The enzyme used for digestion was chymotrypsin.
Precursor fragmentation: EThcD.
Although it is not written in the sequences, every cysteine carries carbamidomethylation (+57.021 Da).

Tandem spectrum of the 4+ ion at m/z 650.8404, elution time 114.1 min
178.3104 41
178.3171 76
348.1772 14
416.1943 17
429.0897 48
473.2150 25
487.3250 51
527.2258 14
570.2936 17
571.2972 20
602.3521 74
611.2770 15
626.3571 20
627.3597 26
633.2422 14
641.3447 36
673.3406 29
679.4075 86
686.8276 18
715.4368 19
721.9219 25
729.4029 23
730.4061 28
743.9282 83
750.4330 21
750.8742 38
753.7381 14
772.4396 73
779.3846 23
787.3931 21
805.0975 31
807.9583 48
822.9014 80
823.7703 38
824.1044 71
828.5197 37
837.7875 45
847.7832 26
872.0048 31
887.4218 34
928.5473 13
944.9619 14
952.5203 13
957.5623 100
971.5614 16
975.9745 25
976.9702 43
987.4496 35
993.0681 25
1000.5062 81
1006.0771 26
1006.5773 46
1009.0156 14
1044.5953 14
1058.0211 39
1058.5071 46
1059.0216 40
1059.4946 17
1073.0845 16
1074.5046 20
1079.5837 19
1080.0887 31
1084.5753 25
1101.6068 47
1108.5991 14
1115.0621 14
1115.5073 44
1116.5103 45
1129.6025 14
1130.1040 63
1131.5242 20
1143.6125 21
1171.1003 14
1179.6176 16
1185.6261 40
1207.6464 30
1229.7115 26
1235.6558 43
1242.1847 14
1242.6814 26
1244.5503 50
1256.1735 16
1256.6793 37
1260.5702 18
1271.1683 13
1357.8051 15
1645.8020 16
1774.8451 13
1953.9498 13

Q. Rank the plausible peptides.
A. DKILDLIESGKKEGAKLECGGGPW [99%]

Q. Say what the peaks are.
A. 416.1943: y(4), 473.2150: y(5), 487.3250: c(4), 602.3521: c(5), 633.2422: y(6), 679.4075: c(12)++, 686.8276: z(13)++, 715.4368: c(6), 743.9282: c(13)++, 750.8742: z(14)++, 753.7381: c(21)+++, 772.4396: c(14)++, 779.3846: z(15)++, 787.3931: y(15)++, 805.0975: c(23)+++, 807.9583: c(15)++, 822.9014: z(16)++, 823.7703: z(23)+++, 824.1044: z(23)+++ isotope, 828.5197: c(7), 872.0048: c(16)++, 887.4218: z(17)++, 928.5473: c(17)++, 957.5623: c(8), 987.4496: z(9), 993.0681: c(18)++, 1000.5062: z(19)++, 1044.5953: c(9), 1058.0211: z(20)++, 1059.4946: z(10)+H, 1073.0845: c(19)++, 1074.5046: y(10), 1101.6068: c(10), 1115.5073: z(11), 1116.5103: z(11)+H, 1130.1040: c(21)++, 1131.5242: y(11), 1171.1003: z(22)++, 1229.7115: c(11), 1244.5503: z(12), 1260.5702: y(12), 1357.8051: c(12), 1645.8020: z(16)+H, 1774.8451: z(17)+H

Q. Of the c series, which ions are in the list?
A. c4, c5, c6, c7, c8, c9, c10, c11, c12, c13, c14, c15, c16, c17, c18, c19, c21 and c23.

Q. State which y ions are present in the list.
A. y4, y5, y6, y10, y11, y12 and y15.

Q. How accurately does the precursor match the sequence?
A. Error in ppm: +0.3 (calculated m/z 650.8402).